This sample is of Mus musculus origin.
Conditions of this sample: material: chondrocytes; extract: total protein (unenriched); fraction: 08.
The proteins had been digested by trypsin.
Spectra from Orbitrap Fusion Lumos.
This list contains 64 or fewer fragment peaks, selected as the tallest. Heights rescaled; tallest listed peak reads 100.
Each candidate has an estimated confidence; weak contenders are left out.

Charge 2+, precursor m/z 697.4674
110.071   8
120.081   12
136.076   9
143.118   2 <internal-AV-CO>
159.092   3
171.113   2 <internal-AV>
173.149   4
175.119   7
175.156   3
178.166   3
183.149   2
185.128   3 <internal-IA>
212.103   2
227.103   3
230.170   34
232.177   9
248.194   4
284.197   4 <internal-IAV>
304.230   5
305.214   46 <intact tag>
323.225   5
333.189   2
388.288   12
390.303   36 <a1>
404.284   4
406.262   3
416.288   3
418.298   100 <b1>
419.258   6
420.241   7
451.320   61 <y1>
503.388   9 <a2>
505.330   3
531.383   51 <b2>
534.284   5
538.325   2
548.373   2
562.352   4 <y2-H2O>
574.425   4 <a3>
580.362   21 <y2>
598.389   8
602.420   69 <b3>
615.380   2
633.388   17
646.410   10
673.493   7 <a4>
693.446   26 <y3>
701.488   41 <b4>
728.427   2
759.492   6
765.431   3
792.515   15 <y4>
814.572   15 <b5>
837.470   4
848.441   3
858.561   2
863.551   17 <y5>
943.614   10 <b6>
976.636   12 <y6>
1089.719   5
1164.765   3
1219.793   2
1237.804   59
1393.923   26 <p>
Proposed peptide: [TMTpro]-LIAVLEK[TMTpro]
Match probability: 65%
Other possibilities: [TMTpro]-LLAVLEK[TMTpro] (prob. 35%)
These differ only by I and L, which have the same mass.